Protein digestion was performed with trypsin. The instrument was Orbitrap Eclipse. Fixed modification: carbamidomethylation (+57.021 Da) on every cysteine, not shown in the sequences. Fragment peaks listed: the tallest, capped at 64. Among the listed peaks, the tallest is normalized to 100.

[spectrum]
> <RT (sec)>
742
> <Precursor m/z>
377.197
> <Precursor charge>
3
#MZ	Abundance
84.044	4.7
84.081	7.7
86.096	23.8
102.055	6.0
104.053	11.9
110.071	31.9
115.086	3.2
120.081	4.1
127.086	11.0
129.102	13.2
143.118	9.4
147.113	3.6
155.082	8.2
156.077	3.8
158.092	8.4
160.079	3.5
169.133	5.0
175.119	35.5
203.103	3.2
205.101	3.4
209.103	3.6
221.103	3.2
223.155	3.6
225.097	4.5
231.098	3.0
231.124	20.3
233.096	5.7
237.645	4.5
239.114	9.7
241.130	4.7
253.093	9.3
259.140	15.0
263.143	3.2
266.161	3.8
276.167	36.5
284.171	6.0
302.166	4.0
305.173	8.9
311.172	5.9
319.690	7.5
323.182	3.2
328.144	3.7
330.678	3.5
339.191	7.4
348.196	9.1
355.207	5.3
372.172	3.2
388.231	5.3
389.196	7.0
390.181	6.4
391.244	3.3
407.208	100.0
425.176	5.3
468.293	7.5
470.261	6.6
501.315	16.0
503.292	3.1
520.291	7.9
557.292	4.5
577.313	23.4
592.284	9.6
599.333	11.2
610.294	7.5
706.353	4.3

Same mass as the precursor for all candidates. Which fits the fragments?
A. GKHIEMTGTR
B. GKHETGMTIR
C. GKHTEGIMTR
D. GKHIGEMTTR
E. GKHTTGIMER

C, namely GKHTEGIMTR. The number of matched b and y ions is 3 for A, 5 for B, 8 for C, 3 for D and 5 for E.

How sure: high, 98%
Assigned peaks:
- 84.044: immonium E-H2O
- 84.081: immonium K-NH3
- 86.096: immonium L/I
- 102.055: immonium E
- 104.053: immonium M
- 110.071: immonium H
- 158.092: y1-NH3
- 175.119: y1
- 203.103: int. TE-CO
- 205.101: int. MT-CO
- 221.103: int. HT-H2O
- 231.098: int. TE
- 233.096: int. MT
- 239.114: int. HT
- 259.140: y2-NH3
- 266.161: int. KH
- 276.167: y2
- 305.173: b3-H2O
- 323.182: b3
- 389.196: y3-H2O
- 390.181: y3-NH3
- 407.208: y3
- 425.176: int. HTEG
- 520.291: y4
- 577.313: y5
- 592.284: b6-H2O
- 610.294: b6
- 706.353: y6